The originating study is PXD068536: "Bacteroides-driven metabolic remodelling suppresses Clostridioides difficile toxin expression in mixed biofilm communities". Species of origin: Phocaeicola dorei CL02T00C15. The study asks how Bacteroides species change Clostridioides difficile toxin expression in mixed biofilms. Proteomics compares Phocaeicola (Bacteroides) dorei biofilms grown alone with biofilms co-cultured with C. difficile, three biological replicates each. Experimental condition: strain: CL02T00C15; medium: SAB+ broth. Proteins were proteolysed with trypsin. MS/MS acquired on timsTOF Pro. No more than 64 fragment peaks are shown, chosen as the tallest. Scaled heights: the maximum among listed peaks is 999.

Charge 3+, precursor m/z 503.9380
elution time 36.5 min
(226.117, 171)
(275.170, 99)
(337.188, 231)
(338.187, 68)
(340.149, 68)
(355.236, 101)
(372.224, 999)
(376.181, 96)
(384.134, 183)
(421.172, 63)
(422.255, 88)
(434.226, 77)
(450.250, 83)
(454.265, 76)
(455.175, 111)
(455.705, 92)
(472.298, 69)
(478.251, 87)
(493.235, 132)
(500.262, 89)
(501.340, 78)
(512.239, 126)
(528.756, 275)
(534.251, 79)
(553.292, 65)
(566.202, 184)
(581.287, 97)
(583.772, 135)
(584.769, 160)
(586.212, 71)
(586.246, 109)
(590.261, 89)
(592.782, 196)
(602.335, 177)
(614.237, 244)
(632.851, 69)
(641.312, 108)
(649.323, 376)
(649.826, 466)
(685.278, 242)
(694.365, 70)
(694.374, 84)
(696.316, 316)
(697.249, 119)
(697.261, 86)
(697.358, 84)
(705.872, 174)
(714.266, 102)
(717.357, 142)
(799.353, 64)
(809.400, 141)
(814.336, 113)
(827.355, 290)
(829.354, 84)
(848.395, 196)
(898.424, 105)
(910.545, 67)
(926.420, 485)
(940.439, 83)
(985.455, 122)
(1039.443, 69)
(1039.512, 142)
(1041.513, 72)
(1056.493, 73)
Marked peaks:
275.170  y2
355.236  int. ILQ
372.224  y3
384.134  int. HMD
454.265  y4-NH3
493.235  y8++
528.756  y9++
583.772  y10-H2O++
592.782  y10++
602.335  y5
649.323  y11++
649.826  y11++ 13C
697.358  y12-NH3++
705.872  y12++
717.357  y6
848.395  y7
985.455  y8
1039.512  b9
1056.493  y9
Suggested sequence: VILQAHMDMVPQK, 99%
Formula: C66H112N18O18S2; Theoretical neutral mass: 1508.7843 Da; Share of listed intensity explained: 43%; Precursor neutral mass: 1508.792 Da